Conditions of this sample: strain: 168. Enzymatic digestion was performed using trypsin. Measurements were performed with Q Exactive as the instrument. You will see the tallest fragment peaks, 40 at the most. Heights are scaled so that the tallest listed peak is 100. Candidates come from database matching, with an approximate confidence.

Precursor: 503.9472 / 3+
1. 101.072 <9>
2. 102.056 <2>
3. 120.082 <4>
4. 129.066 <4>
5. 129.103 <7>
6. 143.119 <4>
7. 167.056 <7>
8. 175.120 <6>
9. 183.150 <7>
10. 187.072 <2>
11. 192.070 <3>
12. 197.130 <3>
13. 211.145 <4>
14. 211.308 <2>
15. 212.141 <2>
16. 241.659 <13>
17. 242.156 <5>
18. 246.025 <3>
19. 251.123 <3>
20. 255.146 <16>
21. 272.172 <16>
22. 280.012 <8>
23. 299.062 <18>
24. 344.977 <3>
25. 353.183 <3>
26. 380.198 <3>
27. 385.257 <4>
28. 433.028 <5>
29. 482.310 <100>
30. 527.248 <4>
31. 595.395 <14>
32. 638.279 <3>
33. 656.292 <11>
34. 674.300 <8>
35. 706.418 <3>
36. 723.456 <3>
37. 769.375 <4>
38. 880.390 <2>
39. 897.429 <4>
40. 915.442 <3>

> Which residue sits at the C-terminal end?
Arginine, i.e. R.

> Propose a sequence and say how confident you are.
ETKGEELQLPLPR (99%)

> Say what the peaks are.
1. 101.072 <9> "imm. Q"
2. 102.056 <2> "a1"
3. 120.082 <4> "n/a"
4. 129.066 <4> "n/a"
5. 129.103 <7> "n/a"
6. 143.119 <4> "n/a"
7. 167.056 <7> "n/a"
8. 175.120 <6> "y1"
9. 183.150 <7> "LP-CO internal"
10. 187.072 <2> "GE internal"
11. 192.070 <3> "n/a"
12. 197.130 <3> "n/a"
13. 211.145 <4> "LP internal"
14. 211.308 <2> "n/a"
15. 212.141 <2> "n/a"
16. 241.659 <13> "y4++"
17. 242.156 <5> "n/a"
18. 246.025 <3> "n/a"
19. 251.123 <3> "n/a"
20. 255.146 <16> "y2-NH3"
21. 272.172 <16> "y2"
22. 280.012 <8> "n/a"
23. 299.062 <18> "n/a"
24. 344.977 <3> "n/a"
25. 353.183 <3> "n/a"
26. 380.198 <3> "n/a"
27. 385.257 <4> "y3"
28. 433.028 <5> "n/a"
29. 482.310 <100> "y4"
30. 527.248 <4> "b5-H2O"
31. 595.395 <14> "y5"
32. 638.279 <3> "n/a"
33. 656.292 <11> "b6-H2O"
34. 674.300 <8> "b6"
35. 706.418 <3> "y6-NH3"
36. 723.456 <3> "y6"
37. 769.375 <4> "b7-H2O"
38. 880.390 <2> "n/a"
39. 897.429 <4> "b8-H2O"
40. 915.442 <3> "b8"